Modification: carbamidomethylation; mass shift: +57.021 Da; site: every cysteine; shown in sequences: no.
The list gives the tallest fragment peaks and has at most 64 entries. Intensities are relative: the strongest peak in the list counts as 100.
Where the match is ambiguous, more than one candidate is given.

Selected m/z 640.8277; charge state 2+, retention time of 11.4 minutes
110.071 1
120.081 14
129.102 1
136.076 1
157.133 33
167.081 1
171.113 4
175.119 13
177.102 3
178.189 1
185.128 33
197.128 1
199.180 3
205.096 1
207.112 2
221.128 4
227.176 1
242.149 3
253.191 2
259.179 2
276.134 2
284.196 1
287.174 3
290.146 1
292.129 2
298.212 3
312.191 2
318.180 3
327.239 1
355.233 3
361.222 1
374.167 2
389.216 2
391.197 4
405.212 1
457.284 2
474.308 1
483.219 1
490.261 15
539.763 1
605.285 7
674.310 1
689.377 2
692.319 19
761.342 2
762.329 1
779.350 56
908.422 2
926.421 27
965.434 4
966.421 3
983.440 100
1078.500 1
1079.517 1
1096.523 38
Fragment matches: imm(F) (120.081); a2 (157.133); LG internal (171.113); y1 (175.119); GF-28 internal (177.102); b2 (185.128); LL-28 internal (199.180); GF internal (205.096); LL internal (227.176); LLG internal (284.196); y2 (290.146); GFS internal (292.129); b3 (298.212); LGF internal (318.180); a4 (327.239); b4 (355.233); y3-17 (374.167); y3 (391.197); LGFS internal (405.212); y9-18^2+ (483.219); y4 (490.261); y10-18^2+ (539.763); y5 (605.285); y6-18 (674.310); y6 (692.319); y7-18 (761.342); y7-17 (762.329); y7 (779.350); y8 (926.421); y9-18 (965.434); y9-17 (966.421); y9 (983.440); y10 (1096.523)
First choice: ALLGFSSDVTDR
Reliability: 99%
Other possibilities: none
Molecular formula: C55H89N15O20; Theoretical neutral mass: 1279.6408 Da; Bonds covered: 10 of 11; Neutral mass: 1279.641 Da; Order taken from the database: A1-L2

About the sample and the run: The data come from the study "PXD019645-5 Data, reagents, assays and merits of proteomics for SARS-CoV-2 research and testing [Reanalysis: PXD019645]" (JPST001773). The protease here was trypsin. Which instrument? Orbitrap Fusion Lumos.